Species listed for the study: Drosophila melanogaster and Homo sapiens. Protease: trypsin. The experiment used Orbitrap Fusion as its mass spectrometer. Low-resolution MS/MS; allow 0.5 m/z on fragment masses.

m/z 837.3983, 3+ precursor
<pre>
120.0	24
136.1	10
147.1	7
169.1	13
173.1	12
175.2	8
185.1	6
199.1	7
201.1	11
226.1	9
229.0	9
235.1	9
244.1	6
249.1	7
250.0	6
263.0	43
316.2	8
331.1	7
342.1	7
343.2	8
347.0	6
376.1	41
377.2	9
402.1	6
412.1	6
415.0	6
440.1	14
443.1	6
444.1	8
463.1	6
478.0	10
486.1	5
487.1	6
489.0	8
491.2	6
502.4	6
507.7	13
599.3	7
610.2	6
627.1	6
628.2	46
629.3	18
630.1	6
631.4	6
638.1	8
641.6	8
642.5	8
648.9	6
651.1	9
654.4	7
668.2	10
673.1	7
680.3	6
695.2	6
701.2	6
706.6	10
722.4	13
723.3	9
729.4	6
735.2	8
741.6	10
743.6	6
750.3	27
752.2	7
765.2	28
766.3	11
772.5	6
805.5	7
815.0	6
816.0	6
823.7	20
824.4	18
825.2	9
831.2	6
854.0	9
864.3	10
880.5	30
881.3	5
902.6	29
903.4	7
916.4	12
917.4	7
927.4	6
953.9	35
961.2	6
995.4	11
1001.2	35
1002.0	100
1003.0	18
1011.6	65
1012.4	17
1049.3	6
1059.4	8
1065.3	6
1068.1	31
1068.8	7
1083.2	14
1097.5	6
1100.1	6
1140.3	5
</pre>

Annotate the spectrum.
120.0 is imm(F), 136.1 is imm(Y), 175.2 is y(1)+, 235.1 is a(2)+, 263.0 is b(2)+, 376.1 is b(3)+, 377.2 is b(3)+ M+1, 402.1 is y(3)+, 628.2 is y(5)+, 629.3 is y(5)+ M+1, 750.3 is y(12)++ or y(18)+++, 765.2 is y(6)+, 766.3 is y(6)+ M+1, 823.7 is y(13)++, 864.3 is b(7)+ or b(14)-H2O++, 880.5 is y(14)++, 902.6 is y(7)+, 903.4 is y(7)+ M+1, 953.9 is y(15)++, 1011.6 is y(16)++ or b(8)+, 1068.1 is y(17)++

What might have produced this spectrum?
FDIIDFLFSMSEYHHPENIR (99%)

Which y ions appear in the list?
y1, y3, y5, y6, y7, y13, y14, y15 and y17.

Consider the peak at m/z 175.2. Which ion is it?
It is y(1)+ at m/z 175.2: the last residue (R), charge 1+.

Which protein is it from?
Integrator complex subunit 1 (IntS1, Q9W1C5, Drosophila melanogaster), residues 679 to 698.